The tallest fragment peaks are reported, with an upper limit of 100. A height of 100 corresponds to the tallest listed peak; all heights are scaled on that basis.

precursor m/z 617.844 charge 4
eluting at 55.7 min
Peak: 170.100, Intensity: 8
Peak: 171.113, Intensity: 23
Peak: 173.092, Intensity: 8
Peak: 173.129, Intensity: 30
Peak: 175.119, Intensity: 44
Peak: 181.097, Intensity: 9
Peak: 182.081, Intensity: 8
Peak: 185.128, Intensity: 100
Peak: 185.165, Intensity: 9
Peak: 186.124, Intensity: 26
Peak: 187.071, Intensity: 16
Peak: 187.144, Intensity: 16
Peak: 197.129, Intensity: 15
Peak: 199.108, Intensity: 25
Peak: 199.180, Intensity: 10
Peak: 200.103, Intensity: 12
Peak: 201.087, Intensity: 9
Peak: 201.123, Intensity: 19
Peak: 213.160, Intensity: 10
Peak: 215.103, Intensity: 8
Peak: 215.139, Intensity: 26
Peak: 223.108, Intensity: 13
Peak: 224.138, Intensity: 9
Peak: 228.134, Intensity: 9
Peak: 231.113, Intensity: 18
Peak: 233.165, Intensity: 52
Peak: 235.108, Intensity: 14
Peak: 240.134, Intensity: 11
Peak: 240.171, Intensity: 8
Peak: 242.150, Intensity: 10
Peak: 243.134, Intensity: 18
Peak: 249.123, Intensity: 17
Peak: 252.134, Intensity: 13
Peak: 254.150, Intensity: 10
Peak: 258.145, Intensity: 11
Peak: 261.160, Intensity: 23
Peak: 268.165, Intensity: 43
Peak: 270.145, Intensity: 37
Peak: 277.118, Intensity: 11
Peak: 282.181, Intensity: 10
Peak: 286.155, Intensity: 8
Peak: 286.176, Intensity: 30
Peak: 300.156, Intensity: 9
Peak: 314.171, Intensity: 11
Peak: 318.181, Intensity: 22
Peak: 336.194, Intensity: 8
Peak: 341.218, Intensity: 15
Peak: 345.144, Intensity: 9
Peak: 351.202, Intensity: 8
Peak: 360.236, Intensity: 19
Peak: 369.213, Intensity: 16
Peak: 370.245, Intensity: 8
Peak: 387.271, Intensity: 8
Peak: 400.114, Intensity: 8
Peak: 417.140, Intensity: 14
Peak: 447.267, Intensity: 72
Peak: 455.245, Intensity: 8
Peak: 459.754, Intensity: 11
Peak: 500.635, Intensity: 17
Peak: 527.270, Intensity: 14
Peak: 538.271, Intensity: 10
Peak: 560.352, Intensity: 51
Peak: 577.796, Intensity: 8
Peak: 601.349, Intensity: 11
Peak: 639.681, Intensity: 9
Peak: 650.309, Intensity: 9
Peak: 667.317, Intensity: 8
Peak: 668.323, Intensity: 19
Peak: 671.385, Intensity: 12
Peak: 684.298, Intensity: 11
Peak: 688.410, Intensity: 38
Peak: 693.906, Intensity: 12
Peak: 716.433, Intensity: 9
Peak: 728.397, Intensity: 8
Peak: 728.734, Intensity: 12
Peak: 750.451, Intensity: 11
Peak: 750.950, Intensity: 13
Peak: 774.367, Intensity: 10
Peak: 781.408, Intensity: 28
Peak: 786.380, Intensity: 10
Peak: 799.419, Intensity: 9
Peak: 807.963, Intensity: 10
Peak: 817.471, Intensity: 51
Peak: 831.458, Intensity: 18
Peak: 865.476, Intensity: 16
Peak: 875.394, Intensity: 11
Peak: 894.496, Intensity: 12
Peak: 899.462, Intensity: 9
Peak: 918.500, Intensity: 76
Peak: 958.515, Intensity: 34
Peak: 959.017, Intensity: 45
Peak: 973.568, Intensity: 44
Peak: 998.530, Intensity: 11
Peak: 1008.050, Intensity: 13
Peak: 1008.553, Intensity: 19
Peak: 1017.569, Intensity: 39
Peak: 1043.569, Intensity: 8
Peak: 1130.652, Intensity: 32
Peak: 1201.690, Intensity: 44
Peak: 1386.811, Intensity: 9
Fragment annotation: {"int(AV)": 171.113, "int(VT-CO)": 173.129, "y1": 175.119, "int(TP-H2O)": 181.097, "b2": 185.128, "int(LV-CO)": 185.165, "int(GK)": 186.124, "int(IT-CO)": 187.144, "int(IT-H2O)": 197.129, "int(TP)": 199.108, "int(VT)": 201.123, "int(LV)": 213.160, "int(IT)": 215.139, "y4²⁺": 224.138, "int(LSG-H2O)": 240.134, "int(QL)": 242.150, "int(TPA-H2O)": 252.134, "int(LSG)": 258.145, "b3-H2O": 268.165, "int(TPA)": 270.145, "int(VW)": 286.155, "b3": 286.176, "y6-NH3²⁺": 336.194, "y3": 360.236, "int(TPAV)": 369.213, "int(LK(+57.02)A)": 370.245, "int(WDD)": 417.140, "y4": 447.267, "y8²⁺": 459.754, "y13³⁺": 500.635, "y5": 560.352, "y11²⁺": 601.349, "y6-NH3": 671.385, "int(PAVWDD)": 684.298, "y6": 688.410, "y12²⁺": 693.906, "y19³⁺": 728.397, "y19³⁺+i": 728.734, "y13²⁺": 750.451, "y13²⁺+i": 750.950, "y14²⁺": 807.963, "y15²⁺": 865.476, "y8": 918.500, "y16²⁺": 958.515, "y16²⁺+i": 959.017, "y17²⁺": 1008.050, "y17²⁺+i": 1008.553, "y9": 1017.569, "y18²⁺": 1043.569, "y10": 1130.652, "y11": 1201.690, "y12": 1386.811}
Top candidate: AITPAVWDDLK(+57.02)ALVTEQLSGKR
Match probability: 90%
Chemical formula: C110H182N30O34 | Monoisotopic mass: 2467.3435 Da | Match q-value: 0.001 | Source protein: Phosphoenolpyruvate carboxykinase (ATP) (pckA, B6EGP7) | Position in protein: 96-117 | Observed mass: 2467.347 Da

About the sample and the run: The biological material was derived from Aliivibrio salmonicida LFI1238. The sample: strain: LFI1238; medium: minimal medium with 1% beta-chitin as sole carbon source; time: mid-exponential phase. enzyme=trypsin. Data were collected with HCD fragmentation on Q Exactive.